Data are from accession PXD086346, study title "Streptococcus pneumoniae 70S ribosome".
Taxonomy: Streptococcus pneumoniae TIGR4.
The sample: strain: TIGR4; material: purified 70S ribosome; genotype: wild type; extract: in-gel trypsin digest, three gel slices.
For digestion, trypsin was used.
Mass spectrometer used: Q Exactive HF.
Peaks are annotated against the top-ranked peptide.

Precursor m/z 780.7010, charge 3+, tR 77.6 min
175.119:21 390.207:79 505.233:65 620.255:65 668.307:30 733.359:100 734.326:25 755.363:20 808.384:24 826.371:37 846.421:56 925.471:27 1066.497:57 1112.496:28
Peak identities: 175.12 y(1); 390.21 y(4); 505.23 y(5); 620.26 y(6); 668.31 b(6); 733.36 y(7); 755.36 b(7); 808.38 b(8)-18; 826.37 b(8); 846.42 y(8); 925.47 b(9); 1066.50 y(10)
Match: IHSAMQSAVADYGYLLDDGTGR (99%)
PTMs: none
Chemical formula: C100H154N28O35S
Theoretical neutral mass: 2339.0852 Da
Intensity explained: 92%
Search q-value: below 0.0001
Protein's organism: Streptococcus pneumoniae
Observed mass: 2339.081 Da
Residues the ladder does not order: I1-Q6, A10-Y12, G13-Y14, G19-G21